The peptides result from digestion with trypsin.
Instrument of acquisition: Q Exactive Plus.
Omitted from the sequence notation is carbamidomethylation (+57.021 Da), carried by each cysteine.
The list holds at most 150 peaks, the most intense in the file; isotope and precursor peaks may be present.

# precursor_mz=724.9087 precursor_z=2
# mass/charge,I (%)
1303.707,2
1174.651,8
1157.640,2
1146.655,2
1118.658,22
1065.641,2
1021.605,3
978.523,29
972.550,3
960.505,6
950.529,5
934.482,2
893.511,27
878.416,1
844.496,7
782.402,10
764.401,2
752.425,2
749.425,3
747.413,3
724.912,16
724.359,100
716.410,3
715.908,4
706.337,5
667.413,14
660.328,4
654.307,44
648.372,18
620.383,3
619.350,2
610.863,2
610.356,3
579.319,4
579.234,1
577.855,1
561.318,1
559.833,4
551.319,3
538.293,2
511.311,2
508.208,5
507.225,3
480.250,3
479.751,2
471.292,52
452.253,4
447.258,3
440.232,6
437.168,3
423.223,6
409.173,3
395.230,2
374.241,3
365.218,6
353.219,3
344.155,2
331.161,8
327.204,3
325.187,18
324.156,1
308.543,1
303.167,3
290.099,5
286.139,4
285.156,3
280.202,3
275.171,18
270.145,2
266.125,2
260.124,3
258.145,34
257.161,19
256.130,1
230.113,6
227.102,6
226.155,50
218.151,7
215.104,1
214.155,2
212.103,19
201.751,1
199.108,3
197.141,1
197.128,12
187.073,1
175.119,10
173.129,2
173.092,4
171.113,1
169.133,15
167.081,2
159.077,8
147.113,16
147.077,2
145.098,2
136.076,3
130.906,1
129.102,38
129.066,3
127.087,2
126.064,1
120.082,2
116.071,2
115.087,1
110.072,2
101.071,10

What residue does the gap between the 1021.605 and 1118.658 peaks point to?
Gap 97.053: proline (P), residue mass 97.053.

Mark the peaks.
101.071	imm(Q)
129.102	y1-H2O
145.098	internal AT-CO
147.113	y1
159.077	b2
169.133	internal PV-CO
171.113	internal TP-CO
173.092	internal AT
197.128	internal PV
199.108	internal TP
212.103	b3-H2O
226.155	internal PK
227.102	internal PE
230.113	b3
257.161	y2-H2O
258.145	y2-NH3
260.124	internal SAT
270.145	internal ATP
275.171	y2
303.167	a4
324.156	internal PEP
325.187	internal PVQ
327.204	internal TPK
331.161	b4
374.241	y3
423.223	internal PEPV
440.232	b9^2+
447.258	y8^2+
452.253	internal PKPE
471.292	y4
511.311	y9^2+
538.293	b11^2+
551.319	y10-NH3^2+
559.833	y10^2+
579.319	b12-NH3^2+
610.356	y11^2+
610.863	y11^2+ isotope
648.372	internal PKPEPV
667.413	y6
715.908	prec-H2O^2+
716.410	prec-H2O^2+ isotope
724.912	prec^2+
764.401	b8-H2O
782.402	b8
893.511	y8
950.529	a10
978.523	b10
1021.605	y9
1118.658	y10
1146.655	a12
1174.651	b12

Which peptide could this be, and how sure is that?
#1 ASATPKPEPVPVQK, probability 99%

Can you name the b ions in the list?
b2, b3, b4, b8, b9, b10, b11 and b12.

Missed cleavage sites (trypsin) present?
No site was missed.